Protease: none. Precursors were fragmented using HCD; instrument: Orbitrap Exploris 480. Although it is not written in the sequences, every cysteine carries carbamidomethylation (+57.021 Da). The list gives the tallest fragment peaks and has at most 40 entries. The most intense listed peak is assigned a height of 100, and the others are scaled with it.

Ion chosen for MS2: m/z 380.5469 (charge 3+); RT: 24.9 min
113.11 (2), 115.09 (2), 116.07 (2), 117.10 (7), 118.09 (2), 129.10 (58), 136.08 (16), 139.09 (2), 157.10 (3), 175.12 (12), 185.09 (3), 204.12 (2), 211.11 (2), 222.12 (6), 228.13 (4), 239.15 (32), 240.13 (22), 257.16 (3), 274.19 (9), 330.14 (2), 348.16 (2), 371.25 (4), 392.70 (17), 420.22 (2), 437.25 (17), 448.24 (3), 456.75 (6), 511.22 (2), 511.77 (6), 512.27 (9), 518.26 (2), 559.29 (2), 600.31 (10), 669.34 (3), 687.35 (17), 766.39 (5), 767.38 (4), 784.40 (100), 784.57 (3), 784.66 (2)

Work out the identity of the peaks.
imm. Y = 136.08, int. PS-CO = 157.10, y1 = 175.12, int. PS = 185.09, b2-NH3 = 211.11, b2 = 228.13, y2-NH3 = 257.16, y2 = 274.19, int. PSY-H2O = 330.14, int. PSY = 348.16, y6++ = 392.70, y3-NH3 = 420.22, y3 = 437.25, y7-NH3++ = 448.24, y7++ = 456.75, int. PSYY = 511.22, y8-H2O++ = 511.77, y8-NH3++ = 512.27, y4 = 600.31, y5-H2O = 669.34, y5 = 687.35, y6-H2O = 766.39, y6 = 784.40

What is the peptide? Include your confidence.
VQKPSYYVR (almost certain)

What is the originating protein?
Perilipin-2 (PLIN2, Q99541), residues 211 to 219.